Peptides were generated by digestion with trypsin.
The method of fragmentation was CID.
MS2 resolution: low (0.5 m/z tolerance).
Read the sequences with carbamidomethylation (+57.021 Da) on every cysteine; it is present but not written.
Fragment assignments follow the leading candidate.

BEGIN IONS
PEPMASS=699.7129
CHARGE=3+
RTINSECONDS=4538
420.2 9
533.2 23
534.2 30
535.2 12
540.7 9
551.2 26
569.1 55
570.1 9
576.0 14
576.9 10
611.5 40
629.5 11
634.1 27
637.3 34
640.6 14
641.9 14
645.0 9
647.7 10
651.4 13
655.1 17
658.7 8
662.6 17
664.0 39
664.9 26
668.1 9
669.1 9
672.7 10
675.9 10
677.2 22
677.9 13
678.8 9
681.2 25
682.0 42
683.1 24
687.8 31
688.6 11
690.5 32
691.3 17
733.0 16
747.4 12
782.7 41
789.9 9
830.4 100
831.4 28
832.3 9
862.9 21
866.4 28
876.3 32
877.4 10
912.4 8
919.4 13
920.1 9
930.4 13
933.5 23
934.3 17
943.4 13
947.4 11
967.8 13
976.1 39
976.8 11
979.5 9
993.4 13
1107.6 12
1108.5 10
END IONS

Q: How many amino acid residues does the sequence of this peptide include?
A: A total of 18 residues.

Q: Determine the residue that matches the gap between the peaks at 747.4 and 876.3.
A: The spacing comes out at 128.9. That corresponds to glutamate (E), residue mass 129.0.

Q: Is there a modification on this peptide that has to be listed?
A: Nope.

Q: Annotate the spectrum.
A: y4 at 534.2; y6 +NV at 747.4; y7 +E at 876.3; y8 +A at 947.4; y11²⁺ +IDI at 645.0; b10²⁺ at 576.0; b11²⁺ +A at 611.5; b12²⁺ +E at 675.9; b13²⁺ +N at 733.0; b14²⁺ +V at 782.7; b17²⁺ +CNL at 976.1; y4 13C at 535.2; y7 13C at 877.4

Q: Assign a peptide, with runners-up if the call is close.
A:
- KVPEIEIIDIAENVCNLK (prob. 99%)

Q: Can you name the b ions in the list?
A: b10, b11, b12, b13, b14 and b17.

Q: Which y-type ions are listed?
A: y4, y6, y7, y8 and y11.